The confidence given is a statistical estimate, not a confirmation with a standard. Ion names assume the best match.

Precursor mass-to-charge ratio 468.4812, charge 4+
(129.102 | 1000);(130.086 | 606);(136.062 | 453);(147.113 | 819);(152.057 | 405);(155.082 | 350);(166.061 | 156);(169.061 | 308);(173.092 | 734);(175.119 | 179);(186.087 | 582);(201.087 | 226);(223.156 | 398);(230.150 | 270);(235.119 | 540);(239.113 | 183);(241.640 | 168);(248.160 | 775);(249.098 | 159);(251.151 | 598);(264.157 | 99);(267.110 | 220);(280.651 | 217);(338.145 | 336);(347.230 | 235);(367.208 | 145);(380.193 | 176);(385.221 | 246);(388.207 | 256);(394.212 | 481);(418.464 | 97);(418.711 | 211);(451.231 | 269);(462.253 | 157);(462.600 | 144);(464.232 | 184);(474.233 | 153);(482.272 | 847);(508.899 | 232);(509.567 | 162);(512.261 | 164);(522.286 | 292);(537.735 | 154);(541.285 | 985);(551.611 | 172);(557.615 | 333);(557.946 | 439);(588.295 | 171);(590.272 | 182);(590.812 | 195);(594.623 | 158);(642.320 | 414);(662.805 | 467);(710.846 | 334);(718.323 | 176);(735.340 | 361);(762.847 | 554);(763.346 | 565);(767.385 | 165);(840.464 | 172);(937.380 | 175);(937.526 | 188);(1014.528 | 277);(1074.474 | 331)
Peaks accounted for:
  129.10 y1-H2O
  130.09 y1-NH3
  147.11 y1
  173.09 a2
  201.09 b2
  230.15 y2-H2O
  248.16 y2
  338.15 b3
  347.23 y3
  380.19 int(EHL)
  388.21 int(HLH)
  418.46 y15^4
  451.23 b4
  462.25 y4
  474.23 y13^3
  508.90 b14^3
  541.29 y10^2
  557.62 y15^3
  557.95 y15^3 iso1
  588.30 b5
  642.32 y12^2
  710.85 y13^2
  762.85 b14^2
  763.35 b14^2 iso1
  767.39 y14^2
Candidate sequences:
#1 AEHLHSDFRGASTDVTK | 99%
PTMs: none | Chemical formula: C79H123N25O28 | Mass error: -0.7 ppm | Bond coverage: 9 of 16 | Protein: site-specific DNA-methyltransferase (adenine-specific) (CCNA_00869, A0A0H3C6H9) | Position in protein: 642-658 | Taxon: Caulobacter vibrioides | Neutral mass: 1869.896 Da

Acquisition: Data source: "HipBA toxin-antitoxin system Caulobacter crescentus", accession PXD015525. This one is from Caulobacter vibrioides NA1000. The digestion used trypsin. Mass spectrometer: Q Exactive. Fragmentation method: HCD.